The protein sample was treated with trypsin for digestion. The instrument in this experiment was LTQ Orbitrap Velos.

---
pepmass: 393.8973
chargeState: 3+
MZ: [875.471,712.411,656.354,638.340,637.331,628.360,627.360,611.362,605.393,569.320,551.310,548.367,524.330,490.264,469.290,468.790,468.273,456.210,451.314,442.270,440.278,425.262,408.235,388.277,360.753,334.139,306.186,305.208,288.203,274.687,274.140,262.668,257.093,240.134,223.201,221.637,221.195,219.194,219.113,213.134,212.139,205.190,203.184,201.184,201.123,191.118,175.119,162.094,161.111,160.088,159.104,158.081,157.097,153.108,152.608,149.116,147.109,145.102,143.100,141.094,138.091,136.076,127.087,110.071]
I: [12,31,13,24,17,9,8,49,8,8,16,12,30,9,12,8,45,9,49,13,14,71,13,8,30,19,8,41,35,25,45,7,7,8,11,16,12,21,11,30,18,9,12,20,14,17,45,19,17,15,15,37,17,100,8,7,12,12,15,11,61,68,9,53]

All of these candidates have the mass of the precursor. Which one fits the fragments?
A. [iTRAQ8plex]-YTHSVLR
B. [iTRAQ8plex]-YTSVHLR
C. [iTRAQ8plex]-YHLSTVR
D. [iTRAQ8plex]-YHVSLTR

Option B. Matched fragment ions of the b and y series: 7 for A, 12 for B, 3 for C and 3 for D.

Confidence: very high, 99%
Identified fragments: 110.071 is Imm-H, 136.076 is Imm-Y, 175.119 is y1, 213.134 is y3²⁺, 262.668 is y4²⁺, 288.203 is y2, 306.186 is y5²⁺, 408.235 is y3-NH3, 425.262 is y3, 440.278 is a1, 468.273 is b1, 524.330 is y4, 551.310 is b2-H2O, 569.320 is b2, 611.362 is y5, 628.360 is a3, 638.340 is b3-H2O, 656.354 is b3, 712.411 is y6